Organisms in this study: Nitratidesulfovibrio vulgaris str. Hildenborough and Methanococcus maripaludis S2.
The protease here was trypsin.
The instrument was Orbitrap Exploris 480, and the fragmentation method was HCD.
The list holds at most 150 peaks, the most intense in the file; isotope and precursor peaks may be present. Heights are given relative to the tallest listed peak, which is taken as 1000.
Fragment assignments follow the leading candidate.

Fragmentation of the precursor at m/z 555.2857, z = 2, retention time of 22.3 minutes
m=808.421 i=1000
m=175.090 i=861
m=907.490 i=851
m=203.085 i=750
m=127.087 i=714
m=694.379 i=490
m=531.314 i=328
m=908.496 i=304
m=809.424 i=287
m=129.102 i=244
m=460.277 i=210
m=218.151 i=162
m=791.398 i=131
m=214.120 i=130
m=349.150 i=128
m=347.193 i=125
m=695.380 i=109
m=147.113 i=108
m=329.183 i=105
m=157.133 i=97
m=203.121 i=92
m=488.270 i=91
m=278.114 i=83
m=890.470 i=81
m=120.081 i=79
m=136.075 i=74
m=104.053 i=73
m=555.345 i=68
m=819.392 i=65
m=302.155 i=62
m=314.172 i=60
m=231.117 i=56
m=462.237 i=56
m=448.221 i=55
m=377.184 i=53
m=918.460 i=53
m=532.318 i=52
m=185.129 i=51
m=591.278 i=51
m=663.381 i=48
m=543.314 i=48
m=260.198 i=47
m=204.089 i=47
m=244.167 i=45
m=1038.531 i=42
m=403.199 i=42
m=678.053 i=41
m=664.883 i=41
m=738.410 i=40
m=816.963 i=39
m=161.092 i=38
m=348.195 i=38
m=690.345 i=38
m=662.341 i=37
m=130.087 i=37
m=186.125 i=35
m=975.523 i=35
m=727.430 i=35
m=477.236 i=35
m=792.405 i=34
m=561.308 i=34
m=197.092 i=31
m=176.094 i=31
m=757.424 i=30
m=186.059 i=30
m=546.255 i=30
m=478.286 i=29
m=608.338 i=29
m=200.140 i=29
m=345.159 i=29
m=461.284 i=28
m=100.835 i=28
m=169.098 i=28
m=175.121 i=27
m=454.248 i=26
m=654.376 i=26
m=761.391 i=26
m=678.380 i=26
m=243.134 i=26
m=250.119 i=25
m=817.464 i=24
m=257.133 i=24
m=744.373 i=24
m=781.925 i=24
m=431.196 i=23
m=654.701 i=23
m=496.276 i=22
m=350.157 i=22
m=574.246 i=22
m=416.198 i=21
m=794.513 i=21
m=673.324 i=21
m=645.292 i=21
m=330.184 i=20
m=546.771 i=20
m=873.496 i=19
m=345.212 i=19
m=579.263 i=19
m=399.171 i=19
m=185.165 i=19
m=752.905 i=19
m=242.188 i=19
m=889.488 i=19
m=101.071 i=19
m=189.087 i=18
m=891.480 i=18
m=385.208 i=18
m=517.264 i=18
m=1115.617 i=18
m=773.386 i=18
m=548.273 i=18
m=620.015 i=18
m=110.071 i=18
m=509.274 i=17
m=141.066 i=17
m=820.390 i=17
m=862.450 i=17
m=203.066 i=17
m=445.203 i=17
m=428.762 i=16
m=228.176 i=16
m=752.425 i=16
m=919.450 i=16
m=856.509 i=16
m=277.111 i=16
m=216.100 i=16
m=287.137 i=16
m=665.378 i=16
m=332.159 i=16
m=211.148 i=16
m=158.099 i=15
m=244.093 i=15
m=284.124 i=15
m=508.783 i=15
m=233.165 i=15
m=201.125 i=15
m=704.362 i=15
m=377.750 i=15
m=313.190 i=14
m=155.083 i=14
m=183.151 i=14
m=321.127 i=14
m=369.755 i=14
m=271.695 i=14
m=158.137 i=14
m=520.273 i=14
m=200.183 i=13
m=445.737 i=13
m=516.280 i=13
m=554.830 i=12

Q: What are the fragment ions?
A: y1 +K = 147.113, y2 +A = 218.151, y3 +E = 347.193, y4 +L = 460.277, y5 +A = 531.314, y6 +Y = 694.379, y7 +N = 808.421, y8 +V = 907.490, y8++ = 454.248, y9 +M = 1038.531, b2 +AM = 203.085, b3 +V = 302.155, b4 +N = 416.198, b5 +Y = 579.263, y1-H2O = 129.102, y1-NH3 = 130.087, y2-H2O = 200.140, y2-NH3 = 201.125, y3-H2O = 329.183, y7-NH3 = 791.398, y8-H2O = 889.488, y8-NH3 = 890.470, y8-NH3++ = 445.737, b4-NH3 = 399.171, a2 = 175.090, prec-NH3++ = 546.771, int(AL-CO) = 157.133, int(AL) = 185.129, int(VN-CO) = 186.125, int(MV-CO) = 203.121, int(VN) = 214.120, int(MV) = 231.117, int(LE) = 243.134, int(NY-CO) = 250.119, int(NY) = 278.114, int(ALE) = 314.172, int(MVN) = 345.159, int(YAL) = 348.195, int(NYA) = 349.150, int(VNY) = 377.184, int(ALEA) = 385.208, int(VNYA) = 448.221, int(NYAL) = 462.237, int(YALE) = 477.236, imm M = 104.053, imm Y = 136.075, int(AL-CO) iso1 = 158.137, a2 iso1 = 176.094, b2 iso1 = 204.089, y3-H2O iso1 = 330.184, int(NYA) iso1 = 350.157, y4 iso1 = 461.284, y5 iso1 = 532.318, y6 iso1 = 695.380, y7-NH3 iso1 = 792.405, y7 iso1 = 809.424, y8-NH3 iso1 = 891.480, y8 iso1 = 908.496

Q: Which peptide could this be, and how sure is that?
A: AMVNYALEAK (high, 99%)